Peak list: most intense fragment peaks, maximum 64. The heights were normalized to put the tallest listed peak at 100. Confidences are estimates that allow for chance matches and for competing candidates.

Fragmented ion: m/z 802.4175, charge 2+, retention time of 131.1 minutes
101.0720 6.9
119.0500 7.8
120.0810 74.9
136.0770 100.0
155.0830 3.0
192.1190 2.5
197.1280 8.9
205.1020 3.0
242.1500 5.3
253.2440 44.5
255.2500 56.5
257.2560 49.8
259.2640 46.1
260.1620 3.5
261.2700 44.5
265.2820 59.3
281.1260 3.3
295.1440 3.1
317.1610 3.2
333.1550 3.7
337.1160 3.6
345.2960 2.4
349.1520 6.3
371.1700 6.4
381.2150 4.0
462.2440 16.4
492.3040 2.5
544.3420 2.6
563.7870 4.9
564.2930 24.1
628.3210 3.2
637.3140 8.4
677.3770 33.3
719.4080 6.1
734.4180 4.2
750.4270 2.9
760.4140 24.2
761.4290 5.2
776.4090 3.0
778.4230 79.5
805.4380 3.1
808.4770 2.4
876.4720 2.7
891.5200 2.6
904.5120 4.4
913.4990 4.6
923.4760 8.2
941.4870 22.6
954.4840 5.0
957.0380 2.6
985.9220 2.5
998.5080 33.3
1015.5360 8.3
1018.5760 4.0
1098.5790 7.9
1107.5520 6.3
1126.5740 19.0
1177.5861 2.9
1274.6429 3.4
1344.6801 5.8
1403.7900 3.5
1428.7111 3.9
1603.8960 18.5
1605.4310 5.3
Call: [TMTpro]-SGDITYGQFAQL, firm
Formula: C66[13C]7H111N15[15N]2O23 | Precursor mass error: -0.6 ppm | Explained intensity: 48% | Neutral mass: 1602.820 Da
Peaks accounted for:
101.0720 6.9 = Q immonium
119.0500 7.8 = ?
120.0810 74.9 = F immonium
136.0770 100.0 = Y immonium
155.0830 3.0 = ?
192.1190 2.5 = ?
197.1280 8.9 = ?
205.1020 3.0 = ?
242.1500 5.3 = y2-H2O+
253.2440 44.5 = ?
255.2500 56.5 = ?
257.2560 49.8 = ?
259.2640 46.1 = ?
260.1620 3.5 = y2+
261.2700 44.5 = ?
265.2820 59.3 = ?
281.1260 3.3 = ?
295.1440 3.1 = ?
317.1610 3.2 = ?
333.1550 3.7 = int(GQF)
337.1160 3.6 = ?
345.2960 2.4 = ?
349.1520 6.3 = int(YGQ)
371.1700 6.4 = ?
381.2150 4.0 = ?
462.2440 16.4 = ?
492.3040 2.5 = ?
544.3420 2.6 = ?
563.7870 4.9 = ?
564.2930 24.1 = b3+
628.3210 3.2 = ?
637.3140 8.4 = ?
677.3770 33.3 = b4+
719.4080 6.1 = ?
734.4180 4.2 = ?
750.4270 2.9 = a5+
760.4140 24.2 = b5-H2O+
761.4290 5.2 = ?
776.4090 3.0 = ?
778.4230 79.5 = b5+
805.4380 3.1 = ?
808.4770 2.4 = ?
876.4720 2.7 = ?
891.5200 2.6 = ?
904.5120 4.4 = ?
913.4990 4.6 = ?
923.4760 8.2 = b6-H2O+
941.4870 22.6 = b6+
954.4840 5.0 = ?
957.0380 2.6 = ?
985.9220 2.5 = ?
998.5080 33.3 = b7+
1015.5360 8.3 = ?
1018.5760 4.0 = ?
1098.5790 7.9 = a8+
1107.5520 6.3 = ?
1126.5740 19.0 = b8+
1177.5861 2.9 = ?
1274.6429 3.4 = ?
1344.6801 5.8 = b10+
1403.7900 3.5 = ?
1428.7111 3.9 = ?
1603.8960 18.5 = ?
1605.4310 5.3 = ?

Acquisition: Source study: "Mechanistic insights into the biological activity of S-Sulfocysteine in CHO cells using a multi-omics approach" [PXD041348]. The sample derives from Cricetulus griseus. Experimental condition: run type: fraction series; strain: CHO-K1 GS; material: cells; extract: tryptic peptides, high pH reversed-phase fraction; fraction: fraction 2. The peptides come from proteins digested with trypsin. Instrument | timsTOF Pro.